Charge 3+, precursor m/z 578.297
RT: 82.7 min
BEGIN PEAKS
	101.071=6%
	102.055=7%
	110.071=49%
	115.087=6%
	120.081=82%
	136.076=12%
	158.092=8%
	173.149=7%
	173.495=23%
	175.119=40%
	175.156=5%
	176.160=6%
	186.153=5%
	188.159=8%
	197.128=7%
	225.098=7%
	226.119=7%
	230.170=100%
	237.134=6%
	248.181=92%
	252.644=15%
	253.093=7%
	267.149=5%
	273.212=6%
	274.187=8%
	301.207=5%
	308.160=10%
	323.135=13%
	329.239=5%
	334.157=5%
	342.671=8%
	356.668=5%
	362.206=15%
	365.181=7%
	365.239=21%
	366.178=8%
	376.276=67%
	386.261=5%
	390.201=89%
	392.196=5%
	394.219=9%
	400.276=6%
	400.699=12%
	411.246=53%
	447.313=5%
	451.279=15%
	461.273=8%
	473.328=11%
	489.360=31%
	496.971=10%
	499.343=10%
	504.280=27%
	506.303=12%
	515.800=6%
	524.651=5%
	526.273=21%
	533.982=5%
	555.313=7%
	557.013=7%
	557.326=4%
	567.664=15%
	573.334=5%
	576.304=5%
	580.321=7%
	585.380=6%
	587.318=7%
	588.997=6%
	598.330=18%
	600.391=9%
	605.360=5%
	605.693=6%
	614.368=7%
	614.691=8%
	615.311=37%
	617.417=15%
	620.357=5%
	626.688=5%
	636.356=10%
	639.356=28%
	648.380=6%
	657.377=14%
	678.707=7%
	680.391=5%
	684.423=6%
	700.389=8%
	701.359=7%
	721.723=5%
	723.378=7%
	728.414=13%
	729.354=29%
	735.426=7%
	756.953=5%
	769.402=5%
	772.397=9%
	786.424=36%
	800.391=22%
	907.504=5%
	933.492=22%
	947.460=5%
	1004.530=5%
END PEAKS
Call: (+229.16)-C(+57.02)PQNAFFLDHVR
Estimated probability: 0.99
Runners-up: n/a
Modifications: a TMT 6/10/11-plex tag on the N-terminus and carbamidomethylation on C1 | Chemical formula: C75[13C]4H118N21[15N]O20S | Calculated monoisotopic mass: 1731.8718 Da | Explained intensity: 47% | Backbone bonds with an ion: 10 of 11
Peak annotations:
m/z 230.170: intact tag
m/z 390.201: b(1)
m/z 120.081: immonium F
m/z 411.246: y(3)
m/z 110.071: immonium H
m/z 175.119: y(1)
m/z 615.311: b(3)
m/z 786.424: y(6)
m/z 729.354: b(4)
m/z 639.356: y(5)
m/z 933.492: y(7)
m/z 800.391: b(5)
m/z 526.273: y(4)
m/z 362.206: a(1)
m/z 772.397: a(5)
m/z 394.219: y(3)-NH3
m/z 366.178: internal AFF
m/z 274.187: y(2)
m/z 158.092: y(1)-NH3
m/z 701.359: a(4)
m/z 587.318: a(3)
m/z 101.071: immonium Q
m/z 947.460: b(6)
m/z 1004.530: y(8)
m/z 769.402: y(6)-NH3

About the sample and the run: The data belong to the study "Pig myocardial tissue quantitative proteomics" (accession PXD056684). The specimen is from Sus scrofa domesticus. Sample conditions: strain: Large White; material: myocardial tissue. Proteolysis was carried out with trypsin. Mass spectrometer Orbitrap Fusion, fragmentation HCD.